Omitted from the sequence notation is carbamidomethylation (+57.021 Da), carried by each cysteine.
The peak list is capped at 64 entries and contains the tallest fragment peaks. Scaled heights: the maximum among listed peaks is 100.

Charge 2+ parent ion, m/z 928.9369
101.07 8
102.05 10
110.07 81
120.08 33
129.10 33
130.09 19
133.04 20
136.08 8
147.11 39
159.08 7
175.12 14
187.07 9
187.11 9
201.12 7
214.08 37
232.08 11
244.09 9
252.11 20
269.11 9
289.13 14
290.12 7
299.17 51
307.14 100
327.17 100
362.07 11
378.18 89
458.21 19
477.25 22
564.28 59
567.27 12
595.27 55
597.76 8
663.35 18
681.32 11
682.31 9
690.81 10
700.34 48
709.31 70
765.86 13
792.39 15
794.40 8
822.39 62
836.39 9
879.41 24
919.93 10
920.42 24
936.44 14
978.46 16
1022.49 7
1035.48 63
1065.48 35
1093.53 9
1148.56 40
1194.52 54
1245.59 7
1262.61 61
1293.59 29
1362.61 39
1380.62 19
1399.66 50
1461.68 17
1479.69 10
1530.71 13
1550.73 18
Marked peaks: 147.11 [y1+], 307.14 [y2+], 378.18 [y3+], 477.25 [y4+], 564.28 [y5+], 663.35 [y6+], 792.39 [y7+], 978.46 [y9+], 1035.48 [y10+], 1148.56 [y11+], 1262.61 [y12+], 1399.66 [y13+], 700.34 [y13++], 1530.71 [y14+], 765.86 [y14++], 214.08 [b2+], 327.17 [b3+], 458.21 [b4+], 595.27 [b5+], 709.31 [b6+], 822.39 [b7+], 879.41 [b8+], 936.44 [b9+], 1065.48 [b10+], 1194.52 [b11+], 597.76 [b11++], 1293.59 [b12+], 1380.62 [b13+], 690.81 [b13++], 1479.69 [b14+], 1550.73 [b15+], 129.10 [y1-H2O+], 130.09 [y1-NH3+], 289.13 [y2-H2O+], 290.12 [y2-NH3+], 1245.59 [y12-NH3+], 1362.61 [b13-H2O+], 682.31 [b13-NH3++], 1461.68 [b14-H2O+], 299.17 [a3+], 567.27 [a5+], 681.32 [a6+], 794.40 [a7+], 919.93 [precursor-H2O++], 920.42 [precursor-NH3++], 159.08 [int GE-CO], 187.07 [int GE], 187.11 [int VS], 232.08 [int AC], 244.09 [int GGE], 252.11 [int HN], 269.11 [int MH], 102.05 [Imm-E], 110.07 [Imm-H], 133.04 [Imm-C(cam)]
Likeliest peptide: [+27.9949]-ANLMHNLGGEEVSVACK (moderate)
Precursor neutral mass: 1855.859 Da

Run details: Sample origin: Mus musculus. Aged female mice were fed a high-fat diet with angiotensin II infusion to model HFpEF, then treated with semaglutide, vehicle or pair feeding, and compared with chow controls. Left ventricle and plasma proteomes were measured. Experimental condition: material: blood plasma. Proteolysis: trypsin. Frag. method: HCD.